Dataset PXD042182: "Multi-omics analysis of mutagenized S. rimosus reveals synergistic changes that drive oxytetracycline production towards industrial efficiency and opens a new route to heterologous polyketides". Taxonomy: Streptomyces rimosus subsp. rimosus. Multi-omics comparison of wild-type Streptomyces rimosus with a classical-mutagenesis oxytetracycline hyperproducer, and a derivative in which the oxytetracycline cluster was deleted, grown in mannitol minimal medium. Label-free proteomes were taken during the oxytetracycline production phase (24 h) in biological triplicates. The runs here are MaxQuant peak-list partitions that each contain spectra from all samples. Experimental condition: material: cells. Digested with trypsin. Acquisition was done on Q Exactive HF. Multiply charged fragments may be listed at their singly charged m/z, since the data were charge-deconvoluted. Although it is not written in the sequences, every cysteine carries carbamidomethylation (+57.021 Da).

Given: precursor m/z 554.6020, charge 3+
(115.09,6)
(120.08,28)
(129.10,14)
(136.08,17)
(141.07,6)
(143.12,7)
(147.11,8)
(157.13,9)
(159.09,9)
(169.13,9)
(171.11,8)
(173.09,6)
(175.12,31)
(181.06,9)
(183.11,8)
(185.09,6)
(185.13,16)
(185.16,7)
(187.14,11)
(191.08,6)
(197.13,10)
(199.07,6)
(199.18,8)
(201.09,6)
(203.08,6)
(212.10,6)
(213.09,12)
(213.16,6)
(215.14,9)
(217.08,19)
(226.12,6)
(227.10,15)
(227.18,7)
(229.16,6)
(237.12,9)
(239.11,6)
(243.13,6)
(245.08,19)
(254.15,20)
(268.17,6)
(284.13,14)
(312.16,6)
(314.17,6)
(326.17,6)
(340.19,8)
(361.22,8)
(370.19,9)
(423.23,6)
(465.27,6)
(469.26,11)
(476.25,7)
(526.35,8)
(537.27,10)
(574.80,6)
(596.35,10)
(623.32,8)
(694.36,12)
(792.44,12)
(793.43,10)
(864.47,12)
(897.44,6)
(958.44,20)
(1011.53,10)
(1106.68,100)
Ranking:
  DEAPTHFAVAFDVSR | 0.99
Molecular formula: C74H108N20O24 | Precursor mass error: -0.2 ppm | Explained intensity: 25% | Source protein: DNA polymerase I (polA2, A0ABY3Z8J2) | Species: Streptomyces rimosus | Stretches of unproven order: D1-E2, A3-T5, V13-S14
Fragment ions: {"120.08": "imm F", "175.12": "y1", "217.08": "a2", "245.08": "b2", "312.16": "y5^2", "361.22": "y3", "476.25": "y4", "574.80": "y10^2", "623.32": "y5", "694.36": "y6", "793.43": "y7", "864.47": "y8", "1011.53": "y9"}